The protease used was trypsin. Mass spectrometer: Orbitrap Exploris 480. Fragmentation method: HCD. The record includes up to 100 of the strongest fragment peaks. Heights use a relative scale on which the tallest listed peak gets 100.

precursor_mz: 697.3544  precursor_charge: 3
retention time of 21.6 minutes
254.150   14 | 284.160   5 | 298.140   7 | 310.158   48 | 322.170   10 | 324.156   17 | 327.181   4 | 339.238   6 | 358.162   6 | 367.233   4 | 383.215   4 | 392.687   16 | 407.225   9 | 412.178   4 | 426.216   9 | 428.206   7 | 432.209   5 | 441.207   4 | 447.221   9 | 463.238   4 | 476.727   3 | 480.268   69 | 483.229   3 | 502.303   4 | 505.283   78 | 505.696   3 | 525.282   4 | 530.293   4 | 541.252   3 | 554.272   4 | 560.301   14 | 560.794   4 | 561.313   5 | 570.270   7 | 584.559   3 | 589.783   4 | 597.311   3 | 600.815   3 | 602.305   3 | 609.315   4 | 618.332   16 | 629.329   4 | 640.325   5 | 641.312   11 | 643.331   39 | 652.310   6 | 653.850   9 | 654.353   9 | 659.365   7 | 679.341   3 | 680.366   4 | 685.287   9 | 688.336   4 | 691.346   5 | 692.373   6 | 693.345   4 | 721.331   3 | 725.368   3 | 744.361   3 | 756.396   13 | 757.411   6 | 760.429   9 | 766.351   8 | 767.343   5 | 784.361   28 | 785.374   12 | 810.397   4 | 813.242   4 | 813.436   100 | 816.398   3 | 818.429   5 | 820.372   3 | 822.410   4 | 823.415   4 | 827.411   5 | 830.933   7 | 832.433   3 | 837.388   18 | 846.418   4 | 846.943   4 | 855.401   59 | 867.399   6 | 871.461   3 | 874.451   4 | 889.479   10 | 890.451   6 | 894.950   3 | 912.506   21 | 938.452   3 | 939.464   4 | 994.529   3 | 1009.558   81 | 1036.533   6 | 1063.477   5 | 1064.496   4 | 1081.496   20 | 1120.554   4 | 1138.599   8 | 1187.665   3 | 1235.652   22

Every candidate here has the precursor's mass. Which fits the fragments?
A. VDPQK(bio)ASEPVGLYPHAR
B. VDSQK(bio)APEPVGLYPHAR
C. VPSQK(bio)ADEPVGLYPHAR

B.

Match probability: 90%
Assignments:
813.436 → y7
1009.558 → y9
505.283 → y9^2
480.268 → y4
855.401 → b6
643.331 → y5
784.361 → b5
1235.652 → y11
912.506 → y8
1081.496 → b8
837.388 → b6-H2O
324.156 → int PEP
392.687 → b5^2
618.332 → y11^2
254.150 → int PVG
641.312 → int SQK(bio)A
322.170 → y5^2
407.225 → y7^2
654.353 → y12^2+i
653.850 → y12^2
426.216 → int K(bio)A
1138.599 → y10
766.351 → b5-H2O
570.270 → int SQK(bio)
830.933 → y13^2
298.140 → int APE
428.206 → b6^2
652.310 → int K(bio)APE
767.343 → b5-NH3
1063.477 → b8-H2O
827.411 → a6
691.346 → precursor-H2O^3
554.272 → int QK(bio)A
383.215 → y3
463.238 → y4-NH3
367.233 → int PVGL
412.178 → b4-H2O
530.293 → int PVGLY
560.794 → y10-H2O^2
589.783 → b9^2
476.727 → b7^2
541.252 → b8^2